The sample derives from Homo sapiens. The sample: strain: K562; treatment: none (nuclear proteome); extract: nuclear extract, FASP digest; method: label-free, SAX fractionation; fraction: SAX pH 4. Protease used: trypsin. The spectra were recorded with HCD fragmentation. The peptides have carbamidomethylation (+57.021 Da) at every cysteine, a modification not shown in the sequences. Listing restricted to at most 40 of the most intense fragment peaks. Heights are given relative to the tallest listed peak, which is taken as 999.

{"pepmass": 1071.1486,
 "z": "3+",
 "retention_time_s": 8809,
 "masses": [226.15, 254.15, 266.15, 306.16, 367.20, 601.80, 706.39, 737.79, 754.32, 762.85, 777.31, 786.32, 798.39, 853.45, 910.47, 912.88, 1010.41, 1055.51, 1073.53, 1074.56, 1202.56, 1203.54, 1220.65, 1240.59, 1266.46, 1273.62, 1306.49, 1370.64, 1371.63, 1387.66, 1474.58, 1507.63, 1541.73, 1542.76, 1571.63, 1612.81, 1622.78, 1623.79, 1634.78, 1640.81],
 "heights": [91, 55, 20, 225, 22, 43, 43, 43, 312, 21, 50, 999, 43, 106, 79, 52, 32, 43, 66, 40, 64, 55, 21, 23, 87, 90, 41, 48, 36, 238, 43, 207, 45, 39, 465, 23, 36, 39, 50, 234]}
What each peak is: y15++ at 786.32; y15 at 1571.63; y15-CH4SO++ at 754.32; b15 at 1387.66; b18 at 1640.81; y2 at 306.16; y15-CH4SO at 1507.63; b10 at 853.45; b14 at 1273.62; b11 at 910.47; b12 at 1073.53; int PGV at 254.15; y18++ at 912.88; y15-H2O++ at 777.31; b15-NH3 at 1370.64; b17 at 1541.73; y14++ at 737.79; y14 at 1474.58; y12 at 1306.49; b18-NH3 at 1623.79; b18-H2O at 1622.78; a18 at 1612.81; int PPAT at 367.20; int PPA at 266.15
Call: FPPLGGGGGIGYEANPGVPPATM[Oxidation]SGSMMGSDMR, 0.30 / FPPLGGGGGIGYEANPGVPPATMSGSMM[Oxidation]GSDMR, 0.30 / FPPLGGGGGIGYEANPGVPPATMSGSM[Oxidation]MGSDMR, 0.25
Positional isomers that this scan does not fully resolve.
Protein's organism: Homo sapiens